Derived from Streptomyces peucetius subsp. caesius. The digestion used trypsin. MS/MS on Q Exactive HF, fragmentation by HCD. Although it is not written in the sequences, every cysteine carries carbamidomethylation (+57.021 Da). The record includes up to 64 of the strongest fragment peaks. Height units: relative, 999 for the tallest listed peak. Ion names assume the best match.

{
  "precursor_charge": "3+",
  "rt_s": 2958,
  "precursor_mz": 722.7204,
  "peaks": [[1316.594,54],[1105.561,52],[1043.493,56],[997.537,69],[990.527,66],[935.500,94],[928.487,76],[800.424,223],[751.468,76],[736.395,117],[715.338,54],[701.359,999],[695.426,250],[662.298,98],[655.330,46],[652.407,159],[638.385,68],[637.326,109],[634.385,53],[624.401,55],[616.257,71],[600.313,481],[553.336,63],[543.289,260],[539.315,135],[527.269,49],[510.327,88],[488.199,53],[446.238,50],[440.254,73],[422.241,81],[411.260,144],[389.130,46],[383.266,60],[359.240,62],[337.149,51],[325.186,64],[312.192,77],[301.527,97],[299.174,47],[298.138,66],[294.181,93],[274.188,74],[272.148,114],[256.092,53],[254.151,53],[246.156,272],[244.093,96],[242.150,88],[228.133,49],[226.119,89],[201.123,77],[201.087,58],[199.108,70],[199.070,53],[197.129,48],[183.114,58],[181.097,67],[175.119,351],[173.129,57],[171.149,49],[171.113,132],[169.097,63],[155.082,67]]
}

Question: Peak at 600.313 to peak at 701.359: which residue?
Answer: Measured gap 101.046 versus residue mass 101.048: a match to threonine (T).

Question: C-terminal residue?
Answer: Arginine [R].

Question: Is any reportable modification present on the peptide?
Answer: Negative.

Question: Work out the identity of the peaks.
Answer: y1 +R at 175.119, y2 +A at 246.156, y4 +AE at 446.238, y5 +P at 543.289, y5++ at 272.148, y6 +G at 600.313, y7 +T at 701.359, y8 +V at 800.424, y9 +Q at 928.487, y13 at 1316.594, b2 +IG at 171.113, b3 +A at 242.150, b5 +PT at 440.254, b6 +L at 553.336, b7 +V at 652.407, b8 +V at 751.468, b5-H2O at 422.241, b7-H2O at 634.385, GP internal at 155.082, AP internal at 169.097, VT-CO internal at 173.129, PT-H2O internal at 181.097, VT-H2O internal at 183.114, PT internal at 199.108, AE internal at 201.087, VT internal at 201.123, GAP internal at 226.119, QV internal at 228.133, DQ internal at 244.093, PTL-H2O internal at 294.181, PAE internal at 298.138, PTL internal at 312.192, GSED internal at 389.130, PTLV internal at 411.260, PTLVV internal at 510.327

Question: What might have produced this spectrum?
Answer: IGAPTLVVVGSEDQVTGPAEAR
Assignment confidence: almost certain, 99%

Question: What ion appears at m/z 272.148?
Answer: m/z 272.148 is assigned as y5++, that is, the last 5 residues (PAEAR), charge 2+.

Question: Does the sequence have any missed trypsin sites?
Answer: No.

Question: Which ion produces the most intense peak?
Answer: m/z 701.359 is y7: the last 7 residues (TGPAEAR), charge 1+.